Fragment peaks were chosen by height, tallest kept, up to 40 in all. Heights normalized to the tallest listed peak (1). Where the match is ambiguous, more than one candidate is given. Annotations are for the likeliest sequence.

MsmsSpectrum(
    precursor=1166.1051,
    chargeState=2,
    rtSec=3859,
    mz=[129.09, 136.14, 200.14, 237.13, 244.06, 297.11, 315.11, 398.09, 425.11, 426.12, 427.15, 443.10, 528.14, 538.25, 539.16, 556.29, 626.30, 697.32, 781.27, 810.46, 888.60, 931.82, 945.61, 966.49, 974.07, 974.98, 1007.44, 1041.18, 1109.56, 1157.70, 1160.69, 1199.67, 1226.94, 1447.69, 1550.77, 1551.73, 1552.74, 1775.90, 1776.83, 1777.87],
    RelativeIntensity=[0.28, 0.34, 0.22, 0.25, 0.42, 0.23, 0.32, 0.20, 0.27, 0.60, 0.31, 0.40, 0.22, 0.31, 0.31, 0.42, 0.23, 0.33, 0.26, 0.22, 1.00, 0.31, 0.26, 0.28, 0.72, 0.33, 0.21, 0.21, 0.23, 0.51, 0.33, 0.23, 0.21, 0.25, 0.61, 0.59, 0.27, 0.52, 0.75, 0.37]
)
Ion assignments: y1-H2O at 129.09, b2 at 200.14, b3-NH3 at 297.11, b4-H2O at 425.11, b4-NH3 at 426.12, b4 at 443.10, a5 at 528.14, b5-H2O at 538.25, b5-NH3 at 539.16, b5 at 556.29, y5 at 626.30, y6 at 697.32, b8 at 781.27, y7 at 810.46, y17^2 at 888.60, y10 at 1109.56, y14 at 1550.77, y14 M+1 at 1551.73, y17 at 1775.90
Proposed peptide: QANELPGAPSQEEAVIAFGKFK, 0.90
Modifications: none
Precursor error: +2.1 ppm
Matched intensity: 51%
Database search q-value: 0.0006
Order not fixed by the main ion series: Q1-A2, N3-E4, P6-A8, P9-E12, E13-V15, F18-K22

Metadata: Digestion enzyme: trypsin. The spectra come from Orbitrap Fusion, and fragmentation was by HCD. MS2 resolution: low (0.5 m/z tolerance).